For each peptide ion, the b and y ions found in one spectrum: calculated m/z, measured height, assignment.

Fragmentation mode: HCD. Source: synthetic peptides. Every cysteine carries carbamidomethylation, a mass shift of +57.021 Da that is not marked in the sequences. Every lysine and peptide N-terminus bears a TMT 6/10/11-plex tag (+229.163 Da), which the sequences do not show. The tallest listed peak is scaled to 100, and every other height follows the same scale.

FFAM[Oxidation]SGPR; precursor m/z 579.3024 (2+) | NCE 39
175.1190	48	y1
272.1717	25	y2
329.1932	91	y3
377.2386	100	b1
416.2252	48	y4
524.3070	58	b2
563.2606	2	y5
595.3442	66	b3
634.2977	3	y6
742.3796	8	b4
781.3661	5	y7
829.4116	5	b5
886.4330	6	b6

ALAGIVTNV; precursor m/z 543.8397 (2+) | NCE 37
118.0863	5	y1
232.1292	16	y2
301.2073	11	b1
333.1768	5	y3
414.2914	15	b2
485.3285	19	b3
542.3500	100	b4
655.4340	99	b5
754.5024	23	b6
855.5501	4	b7

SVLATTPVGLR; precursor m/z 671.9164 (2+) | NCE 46
175.1190	84	y1
271.1765	11	y5++
288.2030	9	y2
317.2022	100	b1
345.2245	13	y3
416.2707	83	b2
444.2929	3	y4
529.3547	83	b3
541.3456	28	y5
600.3918	59	b4
642.3933	6	y6
701.4395	28	b5
743.4410	6	y7
802.4872	14	b6
814.4781	12	y8
927.5622	9	y9
1026.6306	4	y10

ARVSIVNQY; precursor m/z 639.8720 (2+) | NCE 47
182.0812	72	y1
301.2073	52	b1
322.2081	100	b4++
428.2843	17	b6++
457.3084	38	b2
485.3058	31	b7++
556.3768	17	b3
643.4089	66	b4
756.4929	72	b5
855.5613	24	b6
969.6043	31	b7

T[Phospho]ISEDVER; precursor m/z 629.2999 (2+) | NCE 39
175.1190	96	y1
304.1616	8	y2
403.2299	100	y3
411.1842	16	b1
518.2569	23	y4
524.2683	4	b2
647.2995	8	y5
734.3315	39	y6
740.3429	2	b4
847.4156	23	y7
855.3699	18	b5
954.4382	6	b6
1083.4808	4	b7

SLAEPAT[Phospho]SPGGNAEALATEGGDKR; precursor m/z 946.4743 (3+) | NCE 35
175.1190	19	y1
266.6920	68	y2++
317.2022	20	b1
381.2270	12	y5++
430.2863	26	b2
445.7483	2	y6++
496.2721	3	y7++
501.3234	30	b3
531.7907	4	y8++
532.3768	42	y2
588.3327	4	y9++
623.8513	12	y10++
630.3660	100	b4
688.3726	3	y11++
723.8911	4	y12++
727.4188	7	b5
761.4467	13	y5
780.9126	5	y13++
798.4559	14	b6
809.4233	3	y14++
837.9341	3	y15++
886.4604	24	y16++
890.4893	8	y6
929.9764	13	y17++
991.5370	13	y7
1062.5741	14	y8
1175.6582	8	y9
1246.6953	8	y10
1375.7379	4	y11
1771.9136	6	y16